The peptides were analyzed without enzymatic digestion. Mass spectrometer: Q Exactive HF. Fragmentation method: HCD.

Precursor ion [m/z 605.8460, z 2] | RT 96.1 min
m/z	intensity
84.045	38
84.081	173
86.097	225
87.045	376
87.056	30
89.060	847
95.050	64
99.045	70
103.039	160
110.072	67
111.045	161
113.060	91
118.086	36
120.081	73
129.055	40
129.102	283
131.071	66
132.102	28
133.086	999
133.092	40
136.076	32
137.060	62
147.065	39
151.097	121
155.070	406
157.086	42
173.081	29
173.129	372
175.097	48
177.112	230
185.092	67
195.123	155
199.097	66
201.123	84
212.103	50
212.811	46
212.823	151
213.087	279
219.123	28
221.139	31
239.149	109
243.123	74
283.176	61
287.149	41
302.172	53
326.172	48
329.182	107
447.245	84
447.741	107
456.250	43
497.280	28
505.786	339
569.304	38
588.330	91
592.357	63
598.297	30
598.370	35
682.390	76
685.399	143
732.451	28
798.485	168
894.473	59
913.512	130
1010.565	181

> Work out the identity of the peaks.
118.086 = y1 +V, 329.182 = y3 +PN, 598.370 = y5 +RL, 685.399 = y6 +S, 798.485 = y7 +L, 913.512 = y8 +D, 1010.565 = y9 +P, 505.786 = y9^2+, 201.123 = b2 +SL, 173.129 = a2, 326.172 = int(LPD), 569.304 = int(PDLSR), 682.390 = int(PDLSRL), 86.097 = immonium L/I, 87.056 = immonium N

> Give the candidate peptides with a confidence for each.
SLPDLSRLPNV 99%

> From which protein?
Regulation of nuclear pre-mRNA domain-containing protein 1A (RPRD1A, Q96P16), residues 285 to 295.

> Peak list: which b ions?
b2.

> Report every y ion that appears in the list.
y1, y3, y5, y6, y7, y8 and y9.